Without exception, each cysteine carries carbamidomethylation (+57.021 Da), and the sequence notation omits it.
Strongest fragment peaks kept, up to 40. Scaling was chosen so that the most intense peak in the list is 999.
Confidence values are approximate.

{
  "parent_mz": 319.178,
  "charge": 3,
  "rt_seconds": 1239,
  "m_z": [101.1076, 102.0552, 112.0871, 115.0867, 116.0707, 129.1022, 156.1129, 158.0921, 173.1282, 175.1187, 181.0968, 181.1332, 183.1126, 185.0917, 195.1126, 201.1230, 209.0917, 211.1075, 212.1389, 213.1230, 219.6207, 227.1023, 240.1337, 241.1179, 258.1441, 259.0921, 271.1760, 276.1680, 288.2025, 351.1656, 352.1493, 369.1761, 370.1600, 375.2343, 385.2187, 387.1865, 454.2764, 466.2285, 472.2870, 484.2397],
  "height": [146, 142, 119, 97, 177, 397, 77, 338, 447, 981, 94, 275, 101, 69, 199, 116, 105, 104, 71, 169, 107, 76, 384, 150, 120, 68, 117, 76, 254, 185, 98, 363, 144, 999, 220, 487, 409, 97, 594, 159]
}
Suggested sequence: KEEPPSLR
Confidence: confident, 99%
Formula: C41H70N12O14 | Theoretical neutral mass: 954.5134 Da | Backbone bonds with an ion: 6 of 7 | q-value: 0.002 | Protein match: Fibrinogen beta chain (Fgb, Q8K0E8) | Taxon: Mus musculus | Precursor neutral mass: 954.512 Da
Labelled peaks:
101.11,a(1)
102.06,imm E
112.09,imm R-17
158.09,y(1)-17
173.13,internal-SL-28
175.12,y(1)
183.11,internal-SL-18
185.09,b(3)-18^2+
195.11,internal-PP
201.12,internal-SL
209.09,internal-EP-18
227.10,internal-EP
240.13,b(2)-18
241.12,b(2)-17
258.14,b(2)
259.09,internal-EE
271.18,y(2)-17
276.17,y(5)-18^2+
288.20,y(2)
369.18,b(3)-18
370.16,b(3)-17
375.23,y(3)
387.19,b(3)
454.28,y(4)-18
466.23,b(4)-18
472.29,y(4)
484.24,b(4)

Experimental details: Sample origin: Mus musculus. The study used heparin affinity proteomics to identify heparin-binding proteins in pancreas and plasma of normal mice and mice with caerulein-induced acute pancreatitis. This dataset covers the heparin-bound fraction of plasma from normal mice and mice with acute pancreatitis. Sample details: strain: CD1; material: plasma; extract: heparin-bound fraction; health: normal pancreas. The enzyme used for digestion was trypsin. The experiment used Q Exactive as its mass spectrometer.